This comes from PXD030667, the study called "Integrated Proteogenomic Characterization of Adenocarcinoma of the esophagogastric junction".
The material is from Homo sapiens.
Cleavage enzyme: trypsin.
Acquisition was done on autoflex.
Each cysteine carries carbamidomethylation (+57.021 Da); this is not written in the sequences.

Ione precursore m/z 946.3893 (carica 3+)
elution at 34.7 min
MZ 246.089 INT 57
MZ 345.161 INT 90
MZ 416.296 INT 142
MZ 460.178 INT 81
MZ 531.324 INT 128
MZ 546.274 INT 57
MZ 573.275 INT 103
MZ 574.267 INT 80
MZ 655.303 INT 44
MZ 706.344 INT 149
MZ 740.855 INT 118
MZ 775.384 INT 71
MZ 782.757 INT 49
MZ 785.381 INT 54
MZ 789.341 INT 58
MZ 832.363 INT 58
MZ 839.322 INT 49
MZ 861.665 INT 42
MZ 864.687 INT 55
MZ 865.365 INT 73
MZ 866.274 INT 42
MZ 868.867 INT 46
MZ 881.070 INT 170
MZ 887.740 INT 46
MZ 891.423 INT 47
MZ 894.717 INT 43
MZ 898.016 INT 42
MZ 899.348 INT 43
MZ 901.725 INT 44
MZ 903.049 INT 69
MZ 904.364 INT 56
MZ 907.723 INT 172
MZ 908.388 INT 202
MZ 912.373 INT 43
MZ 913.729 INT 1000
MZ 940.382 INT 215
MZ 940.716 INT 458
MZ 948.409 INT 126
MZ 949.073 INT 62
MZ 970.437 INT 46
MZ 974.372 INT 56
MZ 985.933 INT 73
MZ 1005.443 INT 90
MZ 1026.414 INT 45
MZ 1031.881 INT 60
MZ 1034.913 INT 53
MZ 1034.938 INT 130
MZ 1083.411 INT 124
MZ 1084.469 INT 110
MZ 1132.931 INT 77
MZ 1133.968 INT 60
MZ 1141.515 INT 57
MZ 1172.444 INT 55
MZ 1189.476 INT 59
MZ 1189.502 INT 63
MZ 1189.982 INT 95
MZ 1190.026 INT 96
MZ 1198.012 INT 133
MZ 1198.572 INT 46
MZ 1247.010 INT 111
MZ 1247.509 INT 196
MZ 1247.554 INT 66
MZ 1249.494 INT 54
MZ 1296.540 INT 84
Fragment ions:
246.089  b2
345.161  b3
416.296  y3
460.178  b4
531.324  y4
573.275  b5
655.303  b6-NH3
706.344  b12++
740.855  b13-H3PO4++
775.384  y6
913.729  prec-H3PO4+++
940.382  prec-H2O+++
940.716  prec-NH3+++
974.372  b16++
1005.443  y8
1026.414  y16++
1031.881  b17++
1083.411  y17++
1132.931  y18++
1172.444  y9
1189.502  y19++
1198.012  y20-H3PO4++
1247.010  y20++
1247.509  y20++ M+1
1247.554  y21-H3PO4++
1296.540  y21++
Likeliest peptide: NMVDLVNTHHLHS(ph)SS(ph)DDEDDRLK
Reliability: low
Runners-up: NMVDLVNTHHLHSS(ph)S(ph)DDEDDRLK [very low]; NMVDLVNTHHLHS(ph)S(ph)SDDEDDRLK [very low]
Positional isomers that this scan does not fully resolve.
Protein: Serine/threonine-protein phosphatase 6 regulatory subunit 1 (PPP6R1, Q9UPN7)
Protein positions: 517-539
Organism: Homo sapiens
Precursor neutral mass: 2836.146 Da